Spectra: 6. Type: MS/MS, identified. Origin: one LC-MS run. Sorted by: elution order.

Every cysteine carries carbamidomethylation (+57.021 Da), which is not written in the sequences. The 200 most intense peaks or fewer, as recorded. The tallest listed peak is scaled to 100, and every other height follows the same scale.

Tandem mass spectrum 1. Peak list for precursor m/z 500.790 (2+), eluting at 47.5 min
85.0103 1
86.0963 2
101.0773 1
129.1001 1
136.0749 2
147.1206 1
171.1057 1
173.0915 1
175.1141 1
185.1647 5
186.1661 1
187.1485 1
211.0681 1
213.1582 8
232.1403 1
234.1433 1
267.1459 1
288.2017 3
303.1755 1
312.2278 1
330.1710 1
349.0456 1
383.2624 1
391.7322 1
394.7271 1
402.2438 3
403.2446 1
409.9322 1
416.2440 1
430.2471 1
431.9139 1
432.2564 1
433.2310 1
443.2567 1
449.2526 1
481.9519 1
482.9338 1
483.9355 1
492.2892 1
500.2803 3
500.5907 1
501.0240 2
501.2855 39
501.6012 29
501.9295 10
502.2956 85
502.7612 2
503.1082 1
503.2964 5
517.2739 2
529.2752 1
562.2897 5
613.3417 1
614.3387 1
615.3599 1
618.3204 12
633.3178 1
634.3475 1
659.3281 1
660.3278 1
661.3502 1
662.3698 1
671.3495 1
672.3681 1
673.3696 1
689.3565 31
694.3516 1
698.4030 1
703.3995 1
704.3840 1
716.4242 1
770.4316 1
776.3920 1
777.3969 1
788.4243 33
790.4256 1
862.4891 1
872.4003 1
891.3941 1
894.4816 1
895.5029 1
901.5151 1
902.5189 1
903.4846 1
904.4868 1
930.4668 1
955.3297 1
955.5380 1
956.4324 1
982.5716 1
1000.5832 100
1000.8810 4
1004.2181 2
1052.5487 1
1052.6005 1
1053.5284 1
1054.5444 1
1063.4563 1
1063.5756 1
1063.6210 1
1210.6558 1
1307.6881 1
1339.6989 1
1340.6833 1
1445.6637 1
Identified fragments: 232.14 is y2 +GR | 303.18 is y3 +A | 402.24 is y4 +V | 517.27 is y5 +D | 618.32 is y6 +T | 689.36 is y7 +A | 788.42 is y8 +V | 901.52 is y9 +L | 213.16 is b2 +VL | 312.23 is b3 +V | 383.26 is b4 +A | 698.40 is b7 +TDV | 671.35 is y7-H2O | 185.16 is a2 | 1000.58 is precursor | 173.09 is internal AT | 86.10 is immonium L/I | 186.17 is a2 isotope | 403.24 is y4 isotope | 902.52 is y9 isotope
Putative IDs:
- VLVATDVAGR: confident, 99%
Share of listed intensity explained: 46%

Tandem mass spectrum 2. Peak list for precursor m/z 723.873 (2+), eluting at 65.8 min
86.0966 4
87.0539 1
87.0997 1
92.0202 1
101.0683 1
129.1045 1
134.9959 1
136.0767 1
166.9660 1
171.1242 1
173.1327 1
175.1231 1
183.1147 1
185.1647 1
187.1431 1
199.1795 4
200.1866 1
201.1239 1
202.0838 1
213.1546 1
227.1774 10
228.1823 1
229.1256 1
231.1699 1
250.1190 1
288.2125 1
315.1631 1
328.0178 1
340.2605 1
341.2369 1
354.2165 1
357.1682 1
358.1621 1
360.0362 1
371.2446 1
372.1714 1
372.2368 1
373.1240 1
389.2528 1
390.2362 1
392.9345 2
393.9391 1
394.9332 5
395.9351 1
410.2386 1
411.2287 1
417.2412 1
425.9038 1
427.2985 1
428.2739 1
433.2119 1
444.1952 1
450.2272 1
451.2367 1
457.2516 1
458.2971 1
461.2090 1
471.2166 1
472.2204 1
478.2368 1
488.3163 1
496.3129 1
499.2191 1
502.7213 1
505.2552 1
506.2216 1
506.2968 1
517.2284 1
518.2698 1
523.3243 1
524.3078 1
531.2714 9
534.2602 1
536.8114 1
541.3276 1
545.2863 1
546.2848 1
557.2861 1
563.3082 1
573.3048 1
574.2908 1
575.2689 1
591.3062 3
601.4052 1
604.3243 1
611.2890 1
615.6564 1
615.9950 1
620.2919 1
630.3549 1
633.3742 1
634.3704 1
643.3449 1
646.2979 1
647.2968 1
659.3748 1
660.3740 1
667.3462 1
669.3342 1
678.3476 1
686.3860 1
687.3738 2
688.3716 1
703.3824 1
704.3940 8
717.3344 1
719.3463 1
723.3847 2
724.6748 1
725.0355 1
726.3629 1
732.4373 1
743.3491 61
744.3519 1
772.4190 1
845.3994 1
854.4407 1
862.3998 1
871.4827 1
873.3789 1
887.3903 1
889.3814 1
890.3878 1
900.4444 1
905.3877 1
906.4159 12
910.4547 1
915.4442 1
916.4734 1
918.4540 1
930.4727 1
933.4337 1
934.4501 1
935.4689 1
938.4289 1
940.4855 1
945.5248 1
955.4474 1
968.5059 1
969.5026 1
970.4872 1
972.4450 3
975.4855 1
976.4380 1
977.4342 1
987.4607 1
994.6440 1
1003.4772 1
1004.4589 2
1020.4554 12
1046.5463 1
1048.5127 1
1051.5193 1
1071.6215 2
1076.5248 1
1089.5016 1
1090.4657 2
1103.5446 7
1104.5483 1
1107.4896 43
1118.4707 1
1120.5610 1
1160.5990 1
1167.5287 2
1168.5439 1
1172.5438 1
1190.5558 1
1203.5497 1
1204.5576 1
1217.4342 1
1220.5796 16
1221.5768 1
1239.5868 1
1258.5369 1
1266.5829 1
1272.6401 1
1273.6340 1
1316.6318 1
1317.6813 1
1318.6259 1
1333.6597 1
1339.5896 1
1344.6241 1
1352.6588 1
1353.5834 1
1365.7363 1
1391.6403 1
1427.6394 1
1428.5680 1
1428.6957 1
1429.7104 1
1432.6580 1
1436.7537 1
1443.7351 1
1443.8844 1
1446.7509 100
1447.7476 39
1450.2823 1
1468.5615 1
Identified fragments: 371.24 is y3 +PVR | 531.27 is y4 +C | 646.30 is y5 +D | 743.35 is y6 +P | 906.42 is y7 +Y | 1020.46 is y8 +N | 1107.49 is y9 +S | 1220.58 is y10 +I | 1333.66 is y11 +L | 227.18 is b2 +LL | 340.26 is b3 +I | 427.30 is b4 +S | 541.33 is b5 +N | 704.39 is b6 +Y | 916.47 is b8 +PD | 1076.52 is b9 +C | 1272.64 is b11 +PV | 354.22 is y3-NH3 | 889.38 is y7-NH3 | 1090.47 is y9-NH3 | 1203.55 is y10-NH3 | 1316.63 is y11-NH3 | 523.32 is b5-H2O | 524.31 is b5-NH3 | 686.39 is b6-H2O | 687.37 is b6-NH3 | 199.18 is a2 | 1048.51 is a9 | 1446.75 is precursor | 183.11 is internal IS-H2O | 201.12 is internal IS | 202.08 is internal SN | 86.10 is immonium L/I | 87.05 is immonium N | 136.08 is immonium Y | 87.10 is immonium L/I isotope | 228.18 is b2 isotope | 647.30 is y5 isotope | 688.37 is b6-NH3 isotope | 744.35 is y6 isotope | 890.39 is y7-NH3 isotope | 1204.56 is y10-NH3 isotope | 1221.58 is y10 isotope | 1447.75 is precursor isotope
Putative IDs:
- LLISNYPDCPVR: confident, 99%
Share of listed intensity explained: 81%

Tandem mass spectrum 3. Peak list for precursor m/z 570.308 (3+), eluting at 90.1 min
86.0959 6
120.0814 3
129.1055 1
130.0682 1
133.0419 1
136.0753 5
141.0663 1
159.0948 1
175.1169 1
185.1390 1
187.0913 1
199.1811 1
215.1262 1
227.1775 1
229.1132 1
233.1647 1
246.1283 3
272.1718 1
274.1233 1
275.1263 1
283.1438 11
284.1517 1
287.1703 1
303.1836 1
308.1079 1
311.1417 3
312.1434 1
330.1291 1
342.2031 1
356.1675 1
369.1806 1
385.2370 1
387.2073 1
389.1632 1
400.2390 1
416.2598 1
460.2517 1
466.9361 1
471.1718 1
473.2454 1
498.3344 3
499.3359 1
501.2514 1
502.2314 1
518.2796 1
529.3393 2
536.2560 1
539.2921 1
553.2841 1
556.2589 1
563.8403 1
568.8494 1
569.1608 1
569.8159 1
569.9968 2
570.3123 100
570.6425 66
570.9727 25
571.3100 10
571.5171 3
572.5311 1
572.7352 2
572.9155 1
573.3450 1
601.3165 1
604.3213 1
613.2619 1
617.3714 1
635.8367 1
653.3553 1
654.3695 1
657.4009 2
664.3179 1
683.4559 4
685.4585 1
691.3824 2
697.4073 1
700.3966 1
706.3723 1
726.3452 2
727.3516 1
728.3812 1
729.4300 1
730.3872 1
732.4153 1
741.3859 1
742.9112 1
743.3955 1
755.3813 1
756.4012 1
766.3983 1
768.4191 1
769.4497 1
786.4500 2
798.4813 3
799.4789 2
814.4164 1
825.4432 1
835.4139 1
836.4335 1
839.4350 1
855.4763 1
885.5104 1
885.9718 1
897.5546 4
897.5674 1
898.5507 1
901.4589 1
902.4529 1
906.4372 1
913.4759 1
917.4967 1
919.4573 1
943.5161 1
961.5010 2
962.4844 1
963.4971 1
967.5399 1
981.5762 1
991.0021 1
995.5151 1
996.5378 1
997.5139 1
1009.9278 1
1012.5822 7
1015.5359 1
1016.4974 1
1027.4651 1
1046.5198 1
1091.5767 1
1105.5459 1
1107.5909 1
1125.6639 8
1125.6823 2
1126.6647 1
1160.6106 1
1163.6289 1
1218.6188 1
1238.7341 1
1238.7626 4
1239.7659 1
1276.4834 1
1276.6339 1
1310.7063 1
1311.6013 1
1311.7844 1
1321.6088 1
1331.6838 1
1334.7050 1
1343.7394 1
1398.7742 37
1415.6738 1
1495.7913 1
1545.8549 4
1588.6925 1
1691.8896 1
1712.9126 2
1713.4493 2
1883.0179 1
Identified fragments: 175.12 is y1 +R | 272.17 is y2 +P | 498.33 is y4 +LL | 683.46 is y6 +GK | 798.48 is y7 +D | 897.55 is y8 +V | 1012.58 is y9 +D | 1125.66 is y10 +L | 1238.73 is y11 +L | 1398.77 is y12 +C | 1545.85 is y13 +F | 311.14 is b2 +YF | 471.17 is b3 +C | 691.38 is y12-NH3++ | 283.14 is a2 | 570.31 is precursor+++ | 199.18 is internal LL-CO | 227.18 is internal LL | 246.13 is internal CL-CO | 274.12 is internal CL | 308.11 is internal FC | 330.13 is internal DVD | 342.20 is internal LLD | 387.21 is internal CLL | 502.23 is internal CLLD | 86.10 is immonium L/I | 120.08 is immonium F | 133.04 is immonium C(cam) | 136.08 is immonium Y | 275.13 is internal CL isotope | 312.14 is b2 isotope | 499.34 is y4 isotope | 570.64 is precursor+++ isotope | 570.97 is precursor+++ 2nd isotope | 571.31 is precursor+++ 3rd isotope | 799.48 is y7 isotope | 898.55 is y8 isotope | 1126.66 is y10 isotope
Putative IDs:
- YFCLLDVDGKLLPR: confident, 99%
Share of listed intensity explained: 77%

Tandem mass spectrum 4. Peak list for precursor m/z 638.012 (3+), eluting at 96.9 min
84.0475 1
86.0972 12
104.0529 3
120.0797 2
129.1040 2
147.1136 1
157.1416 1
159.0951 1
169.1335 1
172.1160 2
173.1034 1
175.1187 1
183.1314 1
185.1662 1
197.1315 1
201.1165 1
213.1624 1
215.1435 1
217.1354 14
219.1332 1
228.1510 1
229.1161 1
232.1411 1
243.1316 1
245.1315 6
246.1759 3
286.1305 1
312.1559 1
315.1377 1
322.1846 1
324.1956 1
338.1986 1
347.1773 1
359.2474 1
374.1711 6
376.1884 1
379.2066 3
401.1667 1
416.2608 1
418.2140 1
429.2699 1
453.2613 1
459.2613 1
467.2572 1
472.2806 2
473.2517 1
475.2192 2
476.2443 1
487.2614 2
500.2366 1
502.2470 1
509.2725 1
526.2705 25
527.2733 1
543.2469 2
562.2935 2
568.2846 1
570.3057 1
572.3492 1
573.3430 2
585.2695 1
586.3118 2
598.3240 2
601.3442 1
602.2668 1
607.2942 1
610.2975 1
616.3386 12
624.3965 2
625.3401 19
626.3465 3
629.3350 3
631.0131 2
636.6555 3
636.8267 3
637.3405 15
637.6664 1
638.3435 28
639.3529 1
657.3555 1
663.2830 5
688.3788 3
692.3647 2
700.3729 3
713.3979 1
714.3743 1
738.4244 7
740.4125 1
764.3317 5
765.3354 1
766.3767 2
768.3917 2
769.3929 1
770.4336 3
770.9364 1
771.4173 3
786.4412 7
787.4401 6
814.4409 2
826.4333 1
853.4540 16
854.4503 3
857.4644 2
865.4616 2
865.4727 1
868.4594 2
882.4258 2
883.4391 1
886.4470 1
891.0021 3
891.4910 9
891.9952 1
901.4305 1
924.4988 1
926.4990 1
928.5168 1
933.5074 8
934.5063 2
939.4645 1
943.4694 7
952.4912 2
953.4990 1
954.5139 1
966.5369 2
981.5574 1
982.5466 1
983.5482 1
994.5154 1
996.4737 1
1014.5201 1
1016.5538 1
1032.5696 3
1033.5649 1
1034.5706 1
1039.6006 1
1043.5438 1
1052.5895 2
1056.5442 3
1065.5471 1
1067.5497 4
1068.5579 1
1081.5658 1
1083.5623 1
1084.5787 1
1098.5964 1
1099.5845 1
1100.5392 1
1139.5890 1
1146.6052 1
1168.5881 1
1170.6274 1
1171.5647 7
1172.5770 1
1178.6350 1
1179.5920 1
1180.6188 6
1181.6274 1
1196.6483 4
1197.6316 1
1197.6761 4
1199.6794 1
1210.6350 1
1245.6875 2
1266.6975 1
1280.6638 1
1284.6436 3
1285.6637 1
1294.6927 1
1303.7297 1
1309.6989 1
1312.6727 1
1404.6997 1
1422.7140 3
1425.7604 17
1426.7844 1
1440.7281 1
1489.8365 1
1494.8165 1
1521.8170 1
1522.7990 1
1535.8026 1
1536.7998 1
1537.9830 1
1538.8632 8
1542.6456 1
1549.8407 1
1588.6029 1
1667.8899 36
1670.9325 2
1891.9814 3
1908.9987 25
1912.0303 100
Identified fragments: 147.11 is y1 +K | 472.28 is y4 +PEV | 1098.60 is y9 | 1197.68 is y10 +V | 1312.67 is y11 +D | 1425.76 is y12 +L | 713.40 is y12++ | 1538.86 is y13 +I | 1667.89 is y14 +E | 891.00 is y15++ +L | 245.13 is b2 +ML | 374.17 is b3 +E | 487.26 is b4 +I | 814.44 is b7 +LDV | 1196.65 is b10 +PRE | 129.10 is y1-H2O | 983.55 is y8-H2O | 1081.57 is y9-NH3 | 1180.62 is y10-NH3 | 1294.69 is y11-H2O | 1521.82 is y13-NH3 | 1178.64 is b10-H2O | 1179.59 is b10-NH3 | 217.14 is a2 | 786.44 is a7 | 1912.03 is precursor | 312.16 is internal DVP | 86.10 is immonium L/I | 104.05 is immonium M | 787.44 is a7 isotope | 1181.63 is y10-NH3 isotope
Putative IDs:
- MLEILDVPREMLPEVK: probable, 90%
- MLEILDIPREMVPEVK: unlikely, 10%
Different peptides fit this precursor.
Share of listed intensity explained: 40%
Looks chimeric with: AKFNPAAADGLDLVFGFR (3+, m/z 637.00): 175.12 is y1 | 771.42 is b8 | 886.45 is b9 | 943.47 is b10 | 1280.66 is y12

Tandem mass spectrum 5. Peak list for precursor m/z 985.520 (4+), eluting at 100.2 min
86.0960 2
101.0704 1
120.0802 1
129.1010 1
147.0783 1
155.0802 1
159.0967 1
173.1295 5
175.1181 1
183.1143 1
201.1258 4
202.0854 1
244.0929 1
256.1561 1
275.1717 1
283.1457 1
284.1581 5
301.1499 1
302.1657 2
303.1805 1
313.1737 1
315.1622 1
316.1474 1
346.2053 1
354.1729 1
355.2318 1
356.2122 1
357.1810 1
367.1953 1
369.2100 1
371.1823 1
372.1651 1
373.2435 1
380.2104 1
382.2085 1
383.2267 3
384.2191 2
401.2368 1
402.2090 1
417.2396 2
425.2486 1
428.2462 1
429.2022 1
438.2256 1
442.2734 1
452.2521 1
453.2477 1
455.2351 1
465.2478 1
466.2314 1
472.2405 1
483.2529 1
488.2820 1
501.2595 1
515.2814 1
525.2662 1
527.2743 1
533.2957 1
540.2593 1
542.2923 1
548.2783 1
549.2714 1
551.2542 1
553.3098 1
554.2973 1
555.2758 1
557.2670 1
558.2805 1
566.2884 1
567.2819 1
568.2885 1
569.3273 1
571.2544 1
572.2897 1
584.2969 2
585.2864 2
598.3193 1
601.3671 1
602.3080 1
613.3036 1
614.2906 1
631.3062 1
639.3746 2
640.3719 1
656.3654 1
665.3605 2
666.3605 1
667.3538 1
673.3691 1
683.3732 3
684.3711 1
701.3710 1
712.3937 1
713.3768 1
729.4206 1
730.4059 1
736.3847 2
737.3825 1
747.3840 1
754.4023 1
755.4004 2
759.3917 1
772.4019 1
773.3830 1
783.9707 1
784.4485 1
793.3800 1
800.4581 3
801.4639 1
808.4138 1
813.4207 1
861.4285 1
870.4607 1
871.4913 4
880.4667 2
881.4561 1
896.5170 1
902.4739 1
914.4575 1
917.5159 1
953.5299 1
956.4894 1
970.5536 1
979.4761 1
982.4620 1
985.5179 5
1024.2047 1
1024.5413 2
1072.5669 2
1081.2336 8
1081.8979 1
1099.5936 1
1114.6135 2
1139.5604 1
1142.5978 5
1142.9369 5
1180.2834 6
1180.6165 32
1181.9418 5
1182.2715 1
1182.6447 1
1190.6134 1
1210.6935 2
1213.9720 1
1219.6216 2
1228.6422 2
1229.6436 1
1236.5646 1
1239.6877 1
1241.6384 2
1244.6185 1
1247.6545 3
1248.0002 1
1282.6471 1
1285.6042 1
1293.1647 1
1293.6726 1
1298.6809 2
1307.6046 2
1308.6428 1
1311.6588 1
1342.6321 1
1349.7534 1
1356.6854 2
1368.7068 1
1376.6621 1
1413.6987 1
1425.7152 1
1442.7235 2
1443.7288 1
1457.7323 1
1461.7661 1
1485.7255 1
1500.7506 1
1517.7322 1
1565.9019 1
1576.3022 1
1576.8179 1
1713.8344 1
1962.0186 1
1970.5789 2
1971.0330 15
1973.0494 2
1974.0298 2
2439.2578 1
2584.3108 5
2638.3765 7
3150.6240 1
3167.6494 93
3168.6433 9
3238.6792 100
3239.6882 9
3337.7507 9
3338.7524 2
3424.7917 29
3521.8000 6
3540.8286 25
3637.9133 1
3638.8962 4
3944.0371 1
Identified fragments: 175.12 is y1 +R | 442.27 is y4 +PLG | 784.45 is y7 +TQI | 1210.69 is y11 | 1565.90 is y14 +AQR | 896.52 is y16++ +PE | 2638.38 is y23 | 1024.20 is y27+++ | 3167.65 is y28 +P | 3238.68 is y29 +A | 3337.75 is y30 +V | 3424.79 is y31 +S | 1180.28 is y32+++ +N | 3637.91 is y33 +V | 201.13 is b2 +SI | 302.17 is b3 +T | 401.24 is b4 +V | 515.28 is b5 +N | 602.31 is b6 +S | 701.37 is b7 +V | 772.40 is b8 +A | 1517.73 is b15 | 425.25 is y4-NH3 | 384.22 is y7-NH3++ | 1349.75 is y12-NH3 | 1368.71 is y24-NH3++ | 3150.62 is y28-NH3 | 3521.80 is y32-NH3 | 183.11 is b2-H2O | 284.16 is b3-H2O | 383.23 is b4-H2O | 584.30 is b6-H2O | 585.29 is b6-NH3 | 683.37 is b7-H2O | 754.40 is b8-H2O | 755.40 is b8-NH3 | 1356.69 is b25-NH3++ | 173.13 is a2 | 373.24 is a4 | 985.52 is precursor++++ | 155.08 is internal PG | 301.15 is internal VNS | 315.16 is internal TVN | 428.25 is internal ITVN | 631.31 is internal PGFIDT | 86.10 is immonium L/I | 101.07 is immonium Q | 120.08 is immonium F | 684.37 is b7-H2O isotope | 1024.54 is y27+++ isotope | 3168.64 is y28 isotope | 3239.69 is y29 isotope | 3338.75 is y30 isotope
Putative IDs:
- SITVNSVAPGFIDTDMTRELPEAQREALLTQIPLGR: probable, 90%
Share of listed intensity explained: 60%

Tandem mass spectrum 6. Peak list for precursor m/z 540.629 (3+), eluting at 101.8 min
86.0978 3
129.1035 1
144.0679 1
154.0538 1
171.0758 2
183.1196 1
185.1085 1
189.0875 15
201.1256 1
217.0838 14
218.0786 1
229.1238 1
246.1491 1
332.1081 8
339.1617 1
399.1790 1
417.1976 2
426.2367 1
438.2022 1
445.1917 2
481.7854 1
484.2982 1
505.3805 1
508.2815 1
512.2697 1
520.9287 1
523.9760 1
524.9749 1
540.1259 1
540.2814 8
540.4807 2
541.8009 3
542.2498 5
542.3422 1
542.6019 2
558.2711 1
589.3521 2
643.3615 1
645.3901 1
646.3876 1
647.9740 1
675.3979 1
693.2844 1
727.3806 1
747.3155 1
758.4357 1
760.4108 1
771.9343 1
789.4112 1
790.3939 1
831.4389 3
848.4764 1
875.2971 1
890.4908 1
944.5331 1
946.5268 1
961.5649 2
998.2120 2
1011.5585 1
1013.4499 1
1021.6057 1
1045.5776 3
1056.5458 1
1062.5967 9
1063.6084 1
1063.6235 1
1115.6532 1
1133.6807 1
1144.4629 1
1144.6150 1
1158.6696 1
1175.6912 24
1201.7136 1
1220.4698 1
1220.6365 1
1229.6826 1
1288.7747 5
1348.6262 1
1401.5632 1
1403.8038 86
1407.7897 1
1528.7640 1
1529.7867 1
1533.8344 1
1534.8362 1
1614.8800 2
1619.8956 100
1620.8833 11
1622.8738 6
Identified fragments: 848.48 is y7 | 961.56 is y8 +L | 1062.60 is y9 +T | 1175.69 is y10 +L | 1288.77 is y11 +I | 1403.80 is y12 +D | 217.08 is b2 +SE | 332.11 is b3 +D | 445.19 is b4 +I | 558.27 is b5 +L | 645.39 is y5-NH3 | 760.41 is y6-NH3 | 831.44 is y7-NH3 | 944.53 is y8-NH3 | 1045.58 is y9-NH3 | 1158.67 is y10-NH3 | 189.09 is a2 | 417.20 is a4 | 86.10 is immonium L/I | 646.39 is y5-NH3 isotope | 1063.61 is y9 isotope
Putative IDs:
- SEDILTLADRFLAR: probable, 90%
Share of listed intensity explained: 50%

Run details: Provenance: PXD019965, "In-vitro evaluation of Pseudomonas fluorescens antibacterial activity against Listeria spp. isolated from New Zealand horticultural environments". The analysed material came from Pseudomonas fluorescens. Cultures grown 24 h in BHI broth, pelleted; whole-cell lysates urea-denatured, cysteines alkylated with iodoacetamide, trypsin digested; nanoLC-MS/MS on TripleTOF 6600 with information-dependent acquisition, ProteinPilot search against UniProt P. fluorescens. Conditions of this sample: material: cells; medium: BHI broth; time: 24 h growth; extract: whole-cell lysate, tryptic digest. The proteins were cleaved with trypsin. The spectra were recorded on TripleTOF 6600.